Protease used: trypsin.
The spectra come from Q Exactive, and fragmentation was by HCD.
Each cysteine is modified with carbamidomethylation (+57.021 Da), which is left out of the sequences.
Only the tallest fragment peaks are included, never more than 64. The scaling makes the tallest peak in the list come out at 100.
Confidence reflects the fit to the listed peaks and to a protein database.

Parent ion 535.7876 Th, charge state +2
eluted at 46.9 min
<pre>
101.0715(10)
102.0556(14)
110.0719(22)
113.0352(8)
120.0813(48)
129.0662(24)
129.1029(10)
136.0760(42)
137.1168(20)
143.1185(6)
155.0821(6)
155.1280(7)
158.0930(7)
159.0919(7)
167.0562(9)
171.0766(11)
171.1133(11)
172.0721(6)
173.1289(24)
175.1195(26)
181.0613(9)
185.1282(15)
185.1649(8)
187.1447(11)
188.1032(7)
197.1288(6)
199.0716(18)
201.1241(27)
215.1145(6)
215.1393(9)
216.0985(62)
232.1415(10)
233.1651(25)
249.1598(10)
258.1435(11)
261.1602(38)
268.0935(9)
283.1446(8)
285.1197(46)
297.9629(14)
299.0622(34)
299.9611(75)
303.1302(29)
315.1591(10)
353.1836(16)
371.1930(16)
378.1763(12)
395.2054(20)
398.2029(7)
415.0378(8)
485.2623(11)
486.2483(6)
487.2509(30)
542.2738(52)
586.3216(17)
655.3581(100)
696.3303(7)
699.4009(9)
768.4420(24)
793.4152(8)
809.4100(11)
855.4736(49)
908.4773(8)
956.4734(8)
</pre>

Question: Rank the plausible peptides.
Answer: TNSILFYGR, probability 99%

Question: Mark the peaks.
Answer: 120.08 = immonium F, 136.08 = immonium Y, 158.09 = y1-17, 173.13 = internal SI-28, 175.12 = y1, 188.10 = a2, 199.07 = b2-17, 201.12 = internal SI, 215.11 = y2-17, 216.10 = b2, 232.14 = y2, 233.17 = internal LF-28, 261.16 = internal LF, 285.12 = b3-18, 303.13 = b3, 378.18 = y3-17, 395.21 = y3, 398.20 = b4-18, 485.26 = y8^2, 542.27 = y4, 655.36 = y5, 768.44 = y6, 855.47 = y7

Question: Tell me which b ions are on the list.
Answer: b2 and b3.

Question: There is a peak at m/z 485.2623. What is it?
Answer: The identity of the m/z 485.2623 peak is y8^2: the last 8 residues (NSILFYGR), charge 2+.